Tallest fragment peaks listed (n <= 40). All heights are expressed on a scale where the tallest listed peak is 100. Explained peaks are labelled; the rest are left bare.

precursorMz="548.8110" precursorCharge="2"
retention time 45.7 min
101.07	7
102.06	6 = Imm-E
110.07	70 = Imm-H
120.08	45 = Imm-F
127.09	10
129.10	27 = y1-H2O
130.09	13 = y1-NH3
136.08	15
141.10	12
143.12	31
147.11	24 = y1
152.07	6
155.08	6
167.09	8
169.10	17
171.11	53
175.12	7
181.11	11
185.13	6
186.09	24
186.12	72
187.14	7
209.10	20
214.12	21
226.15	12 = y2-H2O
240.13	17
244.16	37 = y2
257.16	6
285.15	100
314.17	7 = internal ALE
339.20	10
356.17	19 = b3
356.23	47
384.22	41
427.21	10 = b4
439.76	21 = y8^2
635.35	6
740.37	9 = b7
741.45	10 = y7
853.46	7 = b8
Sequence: FAHALEALPK
Chance of being right: 0.99
Mods: none
Formula: C52H81N13O13
Monoisotopic mass: 1095.6077 Da
Bond coverage: 6 of 9
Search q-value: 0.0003
Taxon: Brugia malayi
Neutral mass: 1095.607 Da
Order not fixed by the main ion series: F1-A2, L5-A7

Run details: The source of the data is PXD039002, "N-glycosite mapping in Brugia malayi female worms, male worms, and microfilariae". Derived from Brugia malayi. The sample: material: microfilariae; time: microfilariae; treatment: PNGase F deglycosylation in 18O water; extract: total tryptic peptides (no enrichment). Digested with trypsin. MS2 spectra: HCD, acquired on Q Exactive.